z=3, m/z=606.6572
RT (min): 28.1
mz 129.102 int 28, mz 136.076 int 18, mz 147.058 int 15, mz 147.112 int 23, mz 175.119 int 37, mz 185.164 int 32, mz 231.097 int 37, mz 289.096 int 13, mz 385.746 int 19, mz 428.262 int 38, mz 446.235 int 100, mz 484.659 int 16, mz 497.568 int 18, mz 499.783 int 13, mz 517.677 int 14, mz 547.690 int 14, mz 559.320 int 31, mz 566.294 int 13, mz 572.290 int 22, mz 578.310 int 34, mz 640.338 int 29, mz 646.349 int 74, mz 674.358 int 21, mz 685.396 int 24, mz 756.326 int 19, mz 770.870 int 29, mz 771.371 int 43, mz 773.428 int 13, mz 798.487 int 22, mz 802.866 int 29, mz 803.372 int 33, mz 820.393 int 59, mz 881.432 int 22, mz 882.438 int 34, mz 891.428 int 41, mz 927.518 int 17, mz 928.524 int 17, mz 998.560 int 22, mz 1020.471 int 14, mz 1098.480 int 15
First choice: KRVETALEAC[+71.0371]SLPSSR - 0.99
PTMs: propionamide on C10
Error: +1.8 ppm
Matched intensity: 49%
Cleavages seen: 8 of 15
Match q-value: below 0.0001
Protein's organism: Homo sapiens
Ions assigned: 446.235 [y4+] | 646.349 [y6+] | 820.393 [y7+] | 891.428 [y8+] | 175.119 [y1+] | 231.097 [internal-ET] | 803.372 [y7-NH3+] | 559.320 [y5+] | 685.396 [b6+] | 998.560 [b9+] | 798.487 [b7+] | 928.524 [b8+ isotope] | 927.518 [b8+] | 1020.471 [y9+] | 499.783 [b9++]

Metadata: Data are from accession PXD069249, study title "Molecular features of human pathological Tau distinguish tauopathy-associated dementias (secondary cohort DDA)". The origin of the sample is Homo sapiens. Recorded for this sample: material: brain tissue, Brodmann area 39; extract: sarkosyl-insoluble fraction; clinical group: Pick's disease. Proteins were digested with trypsin. Peptides were fragmented with HCD and the spectra were recorded on Q Exactive HF.